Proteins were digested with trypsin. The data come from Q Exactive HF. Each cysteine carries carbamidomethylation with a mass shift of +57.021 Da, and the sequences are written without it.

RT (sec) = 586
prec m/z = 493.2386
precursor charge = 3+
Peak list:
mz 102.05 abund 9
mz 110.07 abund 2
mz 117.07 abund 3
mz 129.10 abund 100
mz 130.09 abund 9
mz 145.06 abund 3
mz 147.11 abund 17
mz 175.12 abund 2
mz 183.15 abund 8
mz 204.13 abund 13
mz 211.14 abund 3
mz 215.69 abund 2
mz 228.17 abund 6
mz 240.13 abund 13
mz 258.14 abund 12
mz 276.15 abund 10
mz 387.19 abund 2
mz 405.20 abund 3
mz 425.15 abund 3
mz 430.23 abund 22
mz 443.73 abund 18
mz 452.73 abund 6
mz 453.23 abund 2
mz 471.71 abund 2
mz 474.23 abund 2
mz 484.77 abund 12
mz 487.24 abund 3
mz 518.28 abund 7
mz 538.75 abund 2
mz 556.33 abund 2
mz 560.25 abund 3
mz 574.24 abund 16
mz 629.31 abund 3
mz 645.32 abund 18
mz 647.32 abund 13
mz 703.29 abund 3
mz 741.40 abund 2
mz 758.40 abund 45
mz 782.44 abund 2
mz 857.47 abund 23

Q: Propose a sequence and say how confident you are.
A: GSEKGDEKELEEK
Est. probability: 99%
Close rivals: none close

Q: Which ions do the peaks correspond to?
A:
129.10	y1-H2O
443.73	y7-H2O(2+)
147.11	y1
574.24	b6
647.32	y5
258.14	y2-H2O
276.15	y2
130.09	y1-NH3
102.05	E immonium
518.28	y4
452.73	y7(2+)
487.24	precursor-H2O(3+)
629.31	y5-H2O
703.29	b7
145.06	b2
405.20	y3
117.07	a2
387.19	y3-H2O
471.71	b9-H2O(2+)
538.75	y9(2+)
Probable second peptide in the scan: KVISQPEGK (2+, m/z 493.29): y2 204.13, b2 228.17, y4 430.23, y6 645.32, y7 758.40, b7 782.44, y8 857.47